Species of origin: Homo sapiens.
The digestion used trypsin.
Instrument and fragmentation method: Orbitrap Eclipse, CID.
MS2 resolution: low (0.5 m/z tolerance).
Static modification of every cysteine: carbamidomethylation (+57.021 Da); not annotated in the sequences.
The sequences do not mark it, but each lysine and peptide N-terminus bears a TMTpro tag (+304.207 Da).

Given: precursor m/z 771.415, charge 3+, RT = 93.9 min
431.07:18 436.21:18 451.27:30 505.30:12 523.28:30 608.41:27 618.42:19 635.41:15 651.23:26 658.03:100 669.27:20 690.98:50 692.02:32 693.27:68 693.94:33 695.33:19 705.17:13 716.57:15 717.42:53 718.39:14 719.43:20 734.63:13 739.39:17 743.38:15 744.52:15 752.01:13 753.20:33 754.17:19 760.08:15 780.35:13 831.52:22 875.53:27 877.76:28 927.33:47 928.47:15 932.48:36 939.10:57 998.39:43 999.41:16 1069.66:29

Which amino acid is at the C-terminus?
Residue: arginine (R).

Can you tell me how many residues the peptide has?
18 residues long.

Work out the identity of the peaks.
436.21  y3 +NFR
523.28  y4 +S
651.23  y5 +Q
780.35  y6 +E
927.33  y7 +F
998.39  y8 +A
690.98  y11^2 +PWV
719.43  y12^2 +G
505.30  b2 +SI
618.42  b3 +I
717.42  b4 +V
875.53  b6 +SA
932.48  b7 +G
608.41  b9^2 +PW
658.03  b10^2 +V
693.27  b11^2 +A
831.52  b13^2 +FE
939.10  b15^2 +QS
1069.66  b17^2 +NF
718.39  b4+i
928.47  y7+i
999.41  y8+i

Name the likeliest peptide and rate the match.
1. SIIVSAGPWVAFEQSNFR (prob. 99%)